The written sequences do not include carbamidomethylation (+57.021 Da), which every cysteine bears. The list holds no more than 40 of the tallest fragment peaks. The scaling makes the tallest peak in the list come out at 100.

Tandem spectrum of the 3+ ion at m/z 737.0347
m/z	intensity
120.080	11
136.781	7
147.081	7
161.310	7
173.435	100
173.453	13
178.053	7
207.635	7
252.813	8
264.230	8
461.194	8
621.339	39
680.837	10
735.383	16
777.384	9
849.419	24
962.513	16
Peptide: ESVGNKEPTGFTLNNPSYVR, probability 0.60; other, probability 0.40
Measured neutral mass: 2208.082 Da
Peak identities:
120.080	11	immonium F
136.781	7	?
147.081	7	?
161.310	7	?
173.435	100	?
173.453	13	?
178.053	7	?
207.635	7	?
252.813	8	?
264.230	8	?
461.194	8	?
621.339	39	y5
680.837	10	b13++
735.383	16	y6
777.384	9	?
849.419	24	y7
962.513	16	y8

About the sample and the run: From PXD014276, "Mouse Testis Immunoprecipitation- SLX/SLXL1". This one is from Mus musculus. Immunoprecipitation of SLX/SLXL1 from mouse testis lysate followed by mass spectrometry. Testes from wild type, Slx knockout, Slxl1 knockout and double knockout males were compared to identify interacting proteins. Conditions of this sample: material: testis lysate; treatment: SLX/SLXL1 antibody immunoprecipitation. Digestion of the proteins employed trypsin. Fragmentation | HCD.